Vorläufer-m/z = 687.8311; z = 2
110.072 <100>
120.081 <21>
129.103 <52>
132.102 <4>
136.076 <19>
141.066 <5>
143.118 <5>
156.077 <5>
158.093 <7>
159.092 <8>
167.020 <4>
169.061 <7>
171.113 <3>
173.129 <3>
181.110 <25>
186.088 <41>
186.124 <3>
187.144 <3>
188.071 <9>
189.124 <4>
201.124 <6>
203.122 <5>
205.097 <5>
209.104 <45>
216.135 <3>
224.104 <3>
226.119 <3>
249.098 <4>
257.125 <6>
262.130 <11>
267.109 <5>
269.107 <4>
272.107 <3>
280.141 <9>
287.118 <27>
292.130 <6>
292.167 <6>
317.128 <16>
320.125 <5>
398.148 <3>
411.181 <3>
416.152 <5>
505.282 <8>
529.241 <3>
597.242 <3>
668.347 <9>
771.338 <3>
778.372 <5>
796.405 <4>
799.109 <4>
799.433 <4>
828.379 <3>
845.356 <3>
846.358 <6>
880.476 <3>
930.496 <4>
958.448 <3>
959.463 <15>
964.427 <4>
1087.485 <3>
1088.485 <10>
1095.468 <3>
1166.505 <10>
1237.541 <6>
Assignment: ANMVYQYKGMGL
ID confidence: confident
Next best: none
PTMs: none; Molecular formula: C61H95N15O17S2; Calculated monoisotopic mass: 1373.6472 Da; Error: +0.3 ppm; Share of listed intensity explained: 22%; Bond coverage: 8 of 11; Protein: Proteasome subunit beta type-5 (PSMB5, P28074); Protein's organism: Homo sapiens
Peak labels: b(2) 186.088, immonium Y 136.076, b(3) 317.128, y(8) 959.463, y(6) 668.347, y(5) 505.282, b(2)-NH3 169.061, a(2) 158.093, y(1) 132.102, y(7) 796.405, y(2) 189.124, y(2)-H2O 171.113

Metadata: Organisms in this study: Escherichia coli and Homo sapiens. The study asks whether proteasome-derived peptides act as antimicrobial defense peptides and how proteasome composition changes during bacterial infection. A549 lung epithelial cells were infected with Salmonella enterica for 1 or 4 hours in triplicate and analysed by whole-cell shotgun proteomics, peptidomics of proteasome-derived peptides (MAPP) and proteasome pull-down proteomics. Experimental condition: strain: A549; material: cells. Digestion enzyme: none used. Fragmentation by HCD; spectra measured on Orbitrap Exploris 480.